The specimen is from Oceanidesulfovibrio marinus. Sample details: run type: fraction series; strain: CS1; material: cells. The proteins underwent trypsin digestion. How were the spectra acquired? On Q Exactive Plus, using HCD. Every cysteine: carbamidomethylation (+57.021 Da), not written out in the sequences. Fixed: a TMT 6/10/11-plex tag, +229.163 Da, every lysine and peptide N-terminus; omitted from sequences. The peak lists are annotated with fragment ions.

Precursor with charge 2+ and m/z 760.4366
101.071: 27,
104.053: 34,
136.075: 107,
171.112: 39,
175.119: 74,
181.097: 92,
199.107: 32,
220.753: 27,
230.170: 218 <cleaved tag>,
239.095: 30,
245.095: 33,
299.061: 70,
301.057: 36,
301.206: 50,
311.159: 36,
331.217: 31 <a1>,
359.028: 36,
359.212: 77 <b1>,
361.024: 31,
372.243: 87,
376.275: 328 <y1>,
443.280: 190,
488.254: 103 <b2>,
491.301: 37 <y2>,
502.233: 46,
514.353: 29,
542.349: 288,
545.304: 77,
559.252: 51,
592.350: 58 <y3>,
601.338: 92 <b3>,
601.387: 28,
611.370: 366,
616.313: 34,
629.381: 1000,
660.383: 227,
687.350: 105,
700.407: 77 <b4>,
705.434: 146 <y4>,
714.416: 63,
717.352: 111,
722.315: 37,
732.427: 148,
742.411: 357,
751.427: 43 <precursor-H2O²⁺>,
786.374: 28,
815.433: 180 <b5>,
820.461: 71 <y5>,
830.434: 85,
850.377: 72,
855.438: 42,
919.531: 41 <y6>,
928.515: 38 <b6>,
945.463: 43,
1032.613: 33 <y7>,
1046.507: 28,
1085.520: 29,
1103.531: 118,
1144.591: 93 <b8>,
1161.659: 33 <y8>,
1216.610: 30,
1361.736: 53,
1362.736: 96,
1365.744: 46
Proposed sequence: EELVDITDK
Certainty: 99%
Elemental formula: C61[13C]8H116N12[15N]2O23
Bonds covered: 8 of 8
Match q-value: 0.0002
From protein: YjbQ family protein (DQK91_13945, A0A6P1ZEQ6)
Position in protein: 12-20
Species: Oceanidesulfovibrio marinus